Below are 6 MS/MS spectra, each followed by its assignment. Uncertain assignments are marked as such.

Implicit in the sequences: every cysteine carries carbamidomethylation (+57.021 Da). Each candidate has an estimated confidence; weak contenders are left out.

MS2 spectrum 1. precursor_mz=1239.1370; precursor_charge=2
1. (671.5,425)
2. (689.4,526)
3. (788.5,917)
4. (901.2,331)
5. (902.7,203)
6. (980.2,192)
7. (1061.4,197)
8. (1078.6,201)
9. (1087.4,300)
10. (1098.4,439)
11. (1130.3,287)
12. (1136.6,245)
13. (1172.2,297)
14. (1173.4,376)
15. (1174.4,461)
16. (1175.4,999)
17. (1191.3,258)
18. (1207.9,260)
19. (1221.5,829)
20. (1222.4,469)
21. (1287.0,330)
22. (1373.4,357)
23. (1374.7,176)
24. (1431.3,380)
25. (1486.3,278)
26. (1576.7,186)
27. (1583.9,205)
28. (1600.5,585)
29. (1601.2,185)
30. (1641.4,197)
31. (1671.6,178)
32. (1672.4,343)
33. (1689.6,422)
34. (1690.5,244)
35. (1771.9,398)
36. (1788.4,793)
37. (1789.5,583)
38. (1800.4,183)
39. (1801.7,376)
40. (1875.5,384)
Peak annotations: 689.4 y6 | 788.5 y7 | 901.2 y8 | 1087.4 b9-NH3 | 1191.3 b10 | 1373.4 y12 | 1576.7 b13 | 1600.5 y14 | 1671.6 y15 or b14-H2O | 1689.6 b14 | 1690.5 b14 13C | 1788.4 b15 | 1789.5 b15 13C | 1875.5 b16
Match: VFDW[Oxidation]IEANLSEQQIVSNTLVR (long shot)

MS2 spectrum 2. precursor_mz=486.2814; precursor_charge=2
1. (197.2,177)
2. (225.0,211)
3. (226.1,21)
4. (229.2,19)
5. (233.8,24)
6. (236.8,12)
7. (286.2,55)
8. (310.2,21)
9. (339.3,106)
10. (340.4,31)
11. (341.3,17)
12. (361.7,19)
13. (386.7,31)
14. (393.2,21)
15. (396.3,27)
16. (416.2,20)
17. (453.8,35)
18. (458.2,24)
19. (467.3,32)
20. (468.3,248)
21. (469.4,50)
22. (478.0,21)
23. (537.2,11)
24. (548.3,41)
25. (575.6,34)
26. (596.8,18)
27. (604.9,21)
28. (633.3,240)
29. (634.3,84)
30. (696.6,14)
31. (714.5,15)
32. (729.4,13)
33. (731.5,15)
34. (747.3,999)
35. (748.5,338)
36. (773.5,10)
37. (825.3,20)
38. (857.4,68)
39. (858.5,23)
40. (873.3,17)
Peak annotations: 197.2 a2 | 225.0 b2 | 339.3 b3 | 633.3 y5 | 634.3 y5 13C | 747.3 y6
Match: [Delta:H(2)C(2)]-VVNPLFEK (likely)

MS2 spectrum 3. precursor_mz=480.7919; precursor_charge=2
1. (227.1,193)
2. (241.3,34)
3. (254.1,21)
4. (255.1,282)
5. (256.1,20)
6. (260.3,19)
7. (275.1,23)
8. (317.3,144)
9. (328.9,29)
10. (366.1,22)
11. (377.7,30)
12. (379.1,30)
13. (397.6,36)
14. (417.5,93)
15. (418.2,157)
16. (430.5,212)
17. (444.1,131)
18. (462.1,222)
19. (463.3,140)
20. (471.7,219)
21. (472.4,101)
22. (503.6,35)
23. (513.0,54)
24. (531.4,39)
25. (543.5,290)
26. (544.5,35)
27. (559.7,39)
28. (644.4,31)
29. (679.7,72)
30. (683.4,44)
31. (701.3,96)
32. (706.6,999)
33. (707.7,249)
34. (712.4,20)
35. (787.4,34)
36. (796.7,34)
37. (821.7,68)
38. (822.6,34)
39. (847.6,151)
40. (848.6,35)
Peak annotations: 227.1 a2 | 255.1 b2 | 260.3 y2 | 317.3 y3 | 418.2 b3 | 430.5 y4 | 471.7 p-H2O^2 | 531.4 b4 | 543.5 y5 | 544.5 y5 13C | 644.4 b5 | 683.4 b6-H2O | 706.6 y6 | 707.7 y6 13C | 796.7 b7-H2O
Match: [Delta:H(2)C(2)]-LDYILGLK (likely)

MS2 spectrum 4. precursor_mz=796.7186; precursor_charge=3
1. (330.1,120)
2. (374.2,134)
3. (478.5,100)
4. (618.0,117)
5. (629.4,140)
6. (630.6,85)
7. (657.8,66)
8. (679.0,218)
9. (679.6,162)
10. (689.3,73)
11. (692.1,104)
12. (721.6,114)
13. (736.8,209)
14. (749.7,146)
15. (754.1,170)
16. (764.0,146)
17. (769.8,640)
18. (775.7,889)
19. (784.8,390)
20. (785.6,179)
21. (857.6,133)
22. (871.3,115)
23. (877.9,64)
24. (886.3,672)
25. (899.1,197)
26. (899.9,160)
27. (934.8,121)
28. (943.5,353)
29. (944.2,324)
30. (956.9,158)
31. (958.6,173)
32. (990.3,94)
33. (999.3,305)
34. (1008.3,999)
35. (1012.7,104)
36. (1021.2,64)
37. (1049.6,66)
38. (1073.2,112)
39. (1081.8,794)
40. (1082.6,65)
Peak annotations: 374.2 b3 | 629.4 y5 | 679.0 y12^2 | 721.6 y19^3 | 736.8 y13^2 | 857.6 y7 or y15^2 | 886.3 y16^2 | 943.5 y17^2 | 958.6 y8 | 1008.3 y18^2 | 1073.2 b19^2 | 1081.8 y19^2
Match: [Delta:H(2)C(2)]-EAM[Oxidation]EDGEIDGNKVTLDWAKPK (very likely)
Bonds covered: 9 of 20; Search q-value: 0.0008

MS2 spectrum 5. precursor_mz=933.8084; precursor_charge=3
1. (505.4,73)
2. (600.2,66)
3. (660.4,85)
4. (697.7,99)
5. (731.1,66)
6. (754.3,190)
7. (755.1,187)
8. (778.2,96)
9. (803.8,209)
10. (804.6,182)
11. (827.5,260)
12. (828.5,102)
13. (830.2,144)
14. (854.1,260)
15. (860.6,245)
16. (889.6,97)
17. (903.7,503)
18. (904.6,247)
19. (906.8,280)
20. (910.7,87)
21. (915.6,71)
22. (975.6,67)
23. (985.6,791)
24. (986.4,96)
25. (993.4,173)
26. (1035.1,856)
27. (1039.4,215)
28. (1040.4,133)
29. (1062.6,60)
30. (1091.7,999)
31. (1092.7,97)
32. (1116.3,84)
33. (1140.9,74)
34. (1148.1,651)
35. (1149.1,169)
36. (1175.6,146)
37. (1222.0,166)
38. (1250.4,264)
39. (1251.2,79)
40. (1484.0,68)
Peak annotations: 505.4 b5 | 600.2 b6-H2O | 660.4 y5 | 731.1 b7 | 754.3 y12^2 | 803.8 y13^2 | 830.2 b8 | 860.6 y14^2 | 903.7 y15^2 or y7 | 975.6 b9-H2O | 985.6 y16^2 | 993.4 b9 | 1035.1 y17^2 | 1091.7 y18^2 | 1148.1 y19^2 | 1175.6 b11-H2O | 1222.0 y20^2 | 1250.4 y21^2
Match: N[Deamidated]GQGFILVYSLVNQQSFQDIKPM[Oxidation]R (likely); alternatively N[Deamidated]GQGFILVYSLVNQQSFQDIKP[Oxidation]MR (long shot)
Localization is not certain.

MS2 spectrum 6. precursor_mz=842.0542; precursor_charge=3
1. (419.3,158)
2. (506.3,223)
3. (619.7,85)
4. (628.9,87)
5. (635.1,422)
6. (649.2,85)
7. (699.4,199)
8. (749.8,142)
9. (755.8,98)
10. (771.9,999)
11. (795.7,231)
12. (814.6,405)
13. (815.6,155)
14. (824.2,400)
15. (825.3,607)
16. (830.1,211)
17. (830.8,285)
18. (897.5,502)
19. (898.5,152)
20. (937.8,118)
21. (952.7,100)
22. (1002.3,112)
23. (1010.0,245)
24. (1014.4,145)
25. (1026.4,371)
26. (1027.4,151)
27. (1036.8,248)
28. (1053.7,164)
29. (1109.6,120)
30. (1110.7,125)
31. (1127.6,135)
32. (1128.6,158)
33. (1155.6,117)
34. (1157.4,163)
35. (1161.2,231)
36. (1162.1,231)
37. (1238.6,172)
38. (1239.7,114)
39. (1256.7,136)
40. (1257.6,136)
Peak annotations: 419.3 y5 | 506.3 y6 | 628.9 b10^2 | 635.1 y7 or y13^2 | 699.4 y14^2 | 749.8 b13^2 | 814.6 b14^2 | 897.5 y9 | 898.5 y9 13C | 937.8 y18^2 | 1010.0 b17^2 | 1014.4 b8 | 1026.4 y10 | 1027.4 y10 13C | 1053.7 b18^2 | 1109.6 b9-H2O | 1127.6 b9 | 1161.2 b21^2 | 1238.6 b10-H2O | 1239.7 b10-H2O 13C | 1256.7 b10 | 1257.6 b10 13C
Match: EIE[Methyl]TYHNLLEGGQEDFESSGAGK (long shot); alternatively E[Methyl]IETYHNLLEGGQEDFESSGAGK (long shot)
Localization is not certain.

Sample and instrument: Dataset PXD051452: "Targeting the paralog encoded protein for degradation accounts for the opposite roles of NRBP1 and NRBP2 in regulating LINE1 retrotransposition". Sample source (organism): Homo sapiens. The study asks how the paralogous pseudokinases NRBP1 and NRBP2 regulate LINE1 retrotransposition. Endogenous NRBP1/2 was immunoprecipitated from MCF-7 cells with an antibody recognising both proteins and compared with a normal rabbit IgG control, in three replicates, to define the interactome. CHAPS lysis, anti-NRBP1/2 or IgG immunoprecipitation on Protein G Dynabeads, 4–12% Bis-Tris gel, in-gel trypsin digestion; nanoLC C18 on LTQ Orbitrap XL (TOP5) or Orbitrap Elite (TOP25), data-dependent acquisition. The peptides result from digestion with trypsin. Fragment tolerance: 0.5 m/z.